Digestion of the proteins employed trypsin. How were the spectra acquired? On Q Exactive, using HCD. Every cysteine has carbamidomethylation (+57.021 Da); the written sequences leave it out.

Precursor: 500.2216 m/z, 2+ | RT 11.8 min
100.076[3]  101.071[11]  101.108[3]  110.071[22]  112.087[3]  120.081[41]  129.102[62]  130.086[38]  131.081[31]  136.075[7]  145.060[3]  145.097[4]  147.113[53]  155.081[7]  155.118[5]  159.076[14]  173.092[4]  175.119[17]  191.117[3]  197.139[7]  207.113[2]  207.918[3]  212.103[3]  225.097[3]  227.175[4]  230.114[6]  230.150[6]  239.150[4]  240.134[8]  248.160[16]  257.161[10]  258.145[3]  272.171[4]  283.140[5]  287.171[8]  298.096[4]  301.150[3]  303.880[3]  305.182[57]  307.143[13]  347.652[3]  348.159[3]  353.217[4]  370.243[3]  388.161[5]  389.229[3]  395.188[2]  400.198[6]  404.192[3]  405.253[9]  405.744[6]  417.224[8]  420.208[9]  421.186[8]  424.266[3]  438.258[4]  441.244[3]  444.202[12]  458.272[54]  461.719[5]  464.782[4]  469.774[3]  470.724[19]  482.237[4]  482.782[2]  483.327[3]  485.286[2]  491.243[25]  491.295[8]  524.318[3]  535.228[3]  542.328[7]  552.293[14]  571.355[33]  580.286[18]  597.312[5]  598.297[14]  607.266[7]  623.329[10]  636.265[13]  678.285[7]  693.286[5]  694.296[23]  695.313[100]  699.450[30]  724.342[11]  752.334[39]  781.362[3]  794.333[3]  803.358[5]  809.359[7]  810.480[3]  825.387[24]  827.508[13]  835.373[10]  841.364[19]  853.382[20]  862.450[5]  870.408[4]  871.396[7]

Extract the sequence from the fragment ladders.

Since the precursor at m/z 500.2216 has charge 2+, its neutral mass is 998.429 Da.

y series, read from the C-terminus, starting from water plus a proton (19.018):
y1 147.113: +128.095 = K
y2 307.143: +160.030 = C(+57.02)
y3 444.202: +137.059 = H
y4 607.266: +163.064 = Y
y5 694.296: +87.030 = S
y6 841.364: +147.068 = F
Final y -> MH+: 158.07 = a mass that would fit A + S, or G + T

Combined: <gap 158.07>FSYHCK. These steps give only the mass of each gap.

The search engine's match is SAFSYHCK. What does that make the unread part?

158.07 = SA (calculated 158.069)
The whole peptide comes to 998.428 Da, against 998.429 measured.

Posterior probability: 99%
Annotation: 101.108 Imm-K, 110.071 Imm-H, 120.081 Imm-F, 129.102 y1-H2O, 130.086 y1-NH3, 131.081 a2, 136.075 Imm-Y, 147.113 y1, 159.076 b2, 307.143 y2, 347.652 y5²⁺, 388.161 SYH internal, 421.186 y6²⁺, 444.202 y3, 535.228 FSYH internal, 607.266 y4, 694.296 y5, 841.364 y6